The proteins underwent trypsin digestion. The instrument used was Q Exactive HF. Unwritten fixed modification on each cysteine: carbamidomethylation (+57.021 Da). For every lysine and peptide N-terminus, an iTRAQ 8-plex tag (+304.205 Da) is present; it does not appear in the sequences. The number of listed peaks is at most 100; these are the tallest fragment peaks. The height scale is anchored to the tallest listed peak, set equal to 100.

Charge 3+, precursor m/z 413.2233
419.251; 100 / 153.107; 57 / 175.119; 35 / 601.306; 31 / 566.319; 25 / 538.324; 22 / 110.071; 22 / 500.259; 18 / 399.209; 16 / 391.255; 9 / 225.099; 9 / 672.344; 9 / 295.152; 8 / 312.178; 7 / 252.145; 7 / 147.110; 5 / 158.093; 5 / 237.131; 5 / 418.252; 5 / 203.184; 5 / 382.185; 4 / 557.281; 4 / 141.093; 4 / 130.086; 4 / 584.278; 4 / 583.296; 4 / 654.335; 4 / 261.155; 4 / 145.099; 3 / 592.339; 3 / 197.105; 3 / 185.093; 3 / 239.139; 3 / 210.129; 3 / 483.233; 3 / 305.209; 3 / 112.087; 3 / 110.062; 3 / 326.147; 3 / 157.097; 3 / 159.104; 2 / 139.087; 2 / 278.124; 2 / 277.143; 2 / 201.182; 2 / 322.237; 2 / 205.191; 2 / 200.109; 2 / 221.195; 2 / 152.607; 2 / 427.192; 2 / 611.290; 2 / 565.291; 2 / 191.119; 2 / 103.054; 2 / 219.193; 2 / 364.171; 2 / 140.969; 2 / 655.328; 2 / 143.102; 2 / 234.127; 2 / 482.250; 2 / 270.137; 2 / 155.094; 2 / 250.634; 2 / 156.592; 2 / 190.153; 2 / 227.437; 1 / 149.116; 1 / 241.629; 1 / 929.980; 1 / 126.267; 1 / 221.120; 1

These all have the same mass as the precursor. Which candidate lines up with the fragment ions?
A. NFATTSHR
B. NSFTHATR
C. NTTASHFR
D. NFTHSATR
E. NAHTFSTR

NFATTSHR, listed as A.

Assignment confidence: 99%
Labelled peaks:
110.07: imm H
112.09: imm R-NH3
156.59: y2++
158.09: y1-NH3
175.12: y1
197.11: int SH-CO
200.11: y3++
225.10: int SH
241.63: y4-H2O++
250.63: y4++
295.15: y2-NH3
312.18: y2
326.15: int TSH
382.19: y3-NH3
391.26: a1
399.21: y3
419.25: b1
427.19: int TTSH
482.25: y4-H2O
483.23: y4-NH3
500.26: y4
538.32: a2
566.32: b2
583.30: y5-H2O
584.28: y5-NH3
601.31: y5
654.34: y6-H2O
672.34: y6